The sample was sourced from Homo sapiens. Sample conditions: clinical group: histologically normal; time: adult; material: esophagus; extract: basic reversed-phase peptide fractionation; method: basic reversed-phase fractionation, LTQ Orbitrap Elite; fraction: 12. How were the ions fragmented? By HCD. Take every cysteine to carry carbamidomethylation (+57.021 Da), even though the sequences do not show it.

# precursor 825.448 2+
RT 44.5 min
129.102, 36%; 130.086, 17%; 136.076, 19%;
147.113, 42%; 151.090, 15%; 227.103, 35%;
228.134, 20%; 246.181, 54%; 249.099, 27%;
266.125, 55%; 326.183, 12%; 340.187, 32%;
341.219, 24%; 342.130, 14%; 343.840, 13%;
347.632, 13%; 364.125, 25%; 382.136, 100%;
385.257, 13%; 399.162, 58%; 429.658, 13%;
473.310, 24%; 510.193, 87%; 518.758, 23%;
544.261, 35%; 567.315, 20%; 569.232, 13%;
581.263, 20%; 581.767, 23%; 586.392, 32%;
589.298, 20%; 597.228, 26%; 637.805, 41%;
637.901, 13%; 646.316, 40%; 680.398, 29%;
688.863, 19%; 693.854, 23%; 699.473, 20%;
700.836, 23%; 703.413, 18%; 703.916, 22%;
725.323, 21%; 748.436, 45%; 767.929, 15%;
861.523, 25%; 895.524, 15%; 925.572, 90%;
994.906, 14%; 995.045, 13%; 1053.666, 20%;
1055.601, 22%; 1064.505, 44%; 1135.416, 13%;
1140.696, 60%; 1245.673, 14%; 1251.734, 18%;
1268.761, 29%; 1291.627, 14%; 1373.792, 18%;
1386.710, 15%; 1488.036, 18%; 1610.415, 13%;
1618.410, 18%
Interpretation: DEHQSKPEILNLVK
Match probability: 99%
Alternative assignments: none close
Theoretical neutral mass: 1648.8784 Da | Intensity explained: 67% | From protein: Collagen alpha-3(VI) chain (COL6A3, P12111) | Order taken from the database: P7-E8
Peak assignments: y1-H2O at 129.102 | y1-NH3 at 130.086 | y1 at 147.113 | internal PE at 227.103 | internal LN at 228.134 | y2 at 246.181 | internal HQ at 266.125 | internal PEI at 340.187 | internal ILN at 341.219 | b3-H2O at 364.125 | b3 at 382.136 | y4 at 473.310 | b4 at 510.193 | internal PEILN at 567.315 | a5 at 569.232 | y5 at 586.392 | b10++ at 589.298 | b5 at 597.228 | b11-NH3++ at 637.805 | b11++ at 646.316 | internal PEILNL at 680.398 | b12-H2O++ at 693.854 | y6 at 699.473 | y12++ at 703.413 | y12++ iso1 at 703.916 | b6 at 725.323 | y13++ at 767.929 | y8 at 925.572 | y9 at 1053.666 | b9 at 1064.505 | y10 at 1140.696 | y11-NH3 at 1251.734 | y11 at 1268.761 | b11 at 1291.627 | b12-H2O at 1386.710